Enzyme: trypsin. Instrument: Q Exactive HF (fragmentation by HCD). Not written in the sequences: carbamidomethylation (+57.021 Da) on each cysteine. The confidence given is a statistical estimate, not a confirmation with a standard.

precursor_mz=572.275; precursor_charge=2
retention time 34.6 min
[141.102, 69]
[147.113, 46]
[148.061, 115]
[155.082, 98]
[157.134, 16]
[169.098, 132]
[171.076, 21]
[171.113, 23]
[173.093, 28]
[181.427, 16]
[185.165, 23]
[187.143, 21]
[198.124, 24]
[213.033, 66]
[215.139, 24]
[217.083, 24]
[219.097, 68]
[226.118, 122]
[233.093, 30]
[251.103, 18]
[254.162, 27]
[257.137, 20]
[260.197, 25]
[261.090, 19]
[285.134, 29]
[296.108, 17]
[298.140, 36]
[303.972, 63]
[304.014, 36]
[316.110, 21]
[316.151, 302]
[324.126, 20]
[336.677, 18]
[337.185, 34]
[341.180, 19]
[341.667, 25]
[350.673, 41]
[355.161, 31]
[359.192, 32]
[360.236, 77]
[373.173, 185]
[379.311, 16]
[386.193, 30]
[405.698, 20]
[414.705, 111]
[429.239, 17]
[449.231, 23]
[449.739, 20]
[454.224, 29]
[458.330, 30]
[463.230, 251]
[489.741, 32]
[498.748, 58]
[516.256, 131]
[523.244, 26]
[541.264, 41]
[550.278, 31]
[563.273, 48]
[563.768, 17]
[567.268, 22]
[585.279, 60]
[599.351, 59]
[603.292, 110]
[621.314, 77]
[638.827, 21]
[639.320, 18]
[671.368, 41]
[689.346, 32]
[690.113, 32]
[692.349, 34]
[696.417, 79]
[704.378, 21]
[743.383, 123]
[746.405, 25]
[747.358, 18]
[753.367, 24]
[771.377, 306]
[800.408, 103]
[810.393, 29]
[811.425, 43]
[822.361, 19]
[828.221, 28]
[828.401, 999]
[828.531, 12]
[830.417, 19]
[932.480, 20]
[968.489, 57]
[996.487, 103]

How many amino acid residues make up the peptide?
11 residues.

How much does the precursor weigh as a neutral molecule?
In daltons, 1142.535, from (m/z − 1.00728) × 2.

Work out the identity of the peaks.
b8 828.401
b7 771.377
y3 316.151
b9++ 463.230
y4 373.173
internal-PA 169.098
b4 516.256
a7 743.383
internal-PAG 226.118
y1 148.061
b8++ 414.705
b5 603.292
a8 800.408
b10 996.487
internal-GP 155.082
internal-PA-CO 141.102
y2 219.097
b5-H2O 585.279
b10++ 498.748
a10 968.489
prec-H2O++ 563.273
y6 541.264
b6++ 350.673
y3-H2O 298.140
b10-H2O++ 489.741
y4-H2O 355.161
b7++ 386.193
b8-H2O 810.393
b9-H2O++ 454.224
b2 254.162
y6-H2O 523.244
b6-H2O++ 341.667
b7-H2O 753.367
b8-H2O++ 405.698
prec-NH3++ 563.768

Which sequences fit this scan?
* RPFDSPAGPAE (high)

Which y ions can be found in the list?
y1, y2, y3, y4 and y6.